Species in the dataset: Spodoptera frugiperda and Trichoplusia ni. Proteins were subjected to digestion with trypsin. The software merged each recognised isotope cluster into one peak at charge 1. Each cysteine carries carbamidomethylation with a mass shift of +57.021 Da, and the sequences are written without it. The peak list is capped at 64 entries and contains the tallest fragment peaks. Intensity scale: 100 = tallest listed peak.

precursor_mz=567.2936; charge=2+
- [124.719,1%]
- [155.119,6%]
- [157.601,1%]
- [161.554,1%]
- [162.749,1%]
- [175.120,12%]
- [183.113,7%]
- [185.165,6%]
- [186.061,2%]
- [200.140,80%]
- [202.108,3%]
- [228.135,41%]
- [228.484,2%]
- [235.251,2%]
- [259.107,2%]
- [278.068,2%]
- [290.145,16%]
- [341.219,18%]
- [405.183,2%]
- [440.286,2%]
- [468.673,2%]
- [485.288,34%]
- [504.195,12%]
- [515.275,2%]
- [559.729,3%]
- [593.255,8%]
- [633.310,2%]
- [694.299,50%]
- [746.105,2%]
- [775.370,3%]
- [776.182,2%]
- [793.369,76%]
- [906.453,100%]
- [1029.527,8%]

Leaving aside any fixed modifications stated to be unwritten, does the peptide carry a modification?
No modification to report.

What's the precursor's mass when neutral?
Neutral mass = 2 × (m/z − 1.00728) = 1132.573 Da.

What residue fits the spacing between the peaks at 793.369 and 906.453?
Here the gap is 113.084, a match for leucine or isoleucine (L/I) with its residue mass of 113.084.

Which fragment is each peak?
175.120,y1 +R
290.145,y2 +D
593.255,y5 +TSD
694.299,y6 +T
793.369,y7 +V
906.453,y8 +I
228.135,b2 +NI
341.219,b3 +I
440.286,b4 +V
775.370,y7-H2O
200.140,a2

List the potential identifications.
NIIVTTSDDR
Reliability: almost certain
Other candidates: none

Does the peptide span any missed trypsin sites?
No.

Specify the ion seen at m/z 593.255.
m/z 593.255, ion y5, the last 5 residues (TSDDR), charge 1+.

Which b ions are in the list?
b2, b3 and b4.

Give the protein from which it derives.
tRNA (34-2'-O)-methyltransferase regulator WDR6 (LOC113500277, A0A7E5W840, Trichoplusia ni), residues 196 to 205.